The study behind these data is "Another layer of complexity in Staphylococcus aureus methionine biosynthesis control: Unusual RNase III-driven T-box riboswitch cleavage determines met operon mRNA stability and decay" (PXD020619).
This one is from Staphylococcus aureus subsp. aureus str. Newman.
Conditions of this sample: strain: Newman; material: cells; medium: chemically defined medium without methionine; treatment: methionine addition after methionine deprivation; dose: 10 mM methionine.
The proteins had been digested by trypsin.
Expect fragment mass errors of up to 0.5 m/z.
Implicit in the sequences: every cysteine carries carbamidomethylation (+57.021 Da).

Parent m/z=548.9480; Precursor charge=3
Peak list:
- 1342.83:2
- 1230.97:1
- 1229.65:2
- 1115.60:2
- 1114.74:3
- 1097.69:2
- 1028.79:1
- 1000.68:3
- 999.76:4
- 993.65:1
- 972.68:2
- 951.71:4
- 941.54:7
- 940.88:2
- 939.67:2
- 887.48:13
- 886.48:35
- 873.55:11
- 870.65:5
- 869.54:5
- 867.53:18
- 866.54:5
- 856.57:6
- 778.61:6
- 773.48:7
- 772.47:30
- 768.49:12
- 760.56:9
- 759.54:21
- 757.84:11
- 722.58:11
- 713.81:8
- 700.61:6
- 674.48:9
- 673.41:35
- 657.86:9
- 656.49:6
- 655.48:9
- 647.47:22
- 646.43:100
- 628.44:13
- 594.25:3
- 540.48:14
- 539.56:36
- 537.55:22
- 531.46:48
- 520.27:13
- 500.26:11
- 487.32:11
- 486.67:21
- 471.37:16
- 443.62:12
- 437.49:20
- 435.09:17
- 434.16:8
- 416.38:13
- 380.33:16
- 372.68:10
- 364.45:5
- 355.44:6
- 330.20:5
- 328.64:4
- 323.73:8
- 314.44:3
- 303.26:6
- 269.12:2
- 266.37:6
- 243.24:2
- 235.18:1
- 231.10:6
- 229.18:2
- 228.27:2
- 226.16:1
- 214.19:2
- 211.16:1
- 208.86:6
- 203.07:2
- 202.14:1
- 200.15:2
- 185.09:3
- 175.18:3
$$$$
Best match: SNERGEVNIDDLKR - 0.99
Modifications: none
Matched intensity: 65%
Bonds covered: 12 of 13
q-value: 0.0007
Protein match: Probable glycine dehydrogenase (decarboxylating) subunit 2 (gcvPB, A6QH79)
Position in protein: 192-205
Organism: Staphylococcus aureus
Measured neutral mass: 1643.822 Da
Fragment matches:
y1 +R	175.18
y3 +LK	416.38
y3++	208.86
y4 +D	531.46
y4++	266.37
y5 +D	646.43
y5++	323.73
y6 +I	759.54
y6++	380.33
y7 +N	873.55
y7++	437.49
y8 +V	972.68
y8++	486.67
y11++ +RGE	657.86
y12++ +E	722.58
y13+++ +N	520.27
b2 +SN	202.14
b4 +ER	487.32
b6 +GE	673.41
b7 +V	772.47
b8 +N	886.48
b8++	443.62
b9++ +I	500.26
b10 +D	1114.74
b11 +D	1229.65
b12 +L	1342.83
y5-H2O	628.44
y7-NH3	856.57
b2-NH3	185.09
b8-NH3	869.54
y5 M+1	647.47
b6 M+1	674.48
y6 M+1	760.56
b7 M+1	773.48
b8 M+1	887.48
b10 M+1	1115.60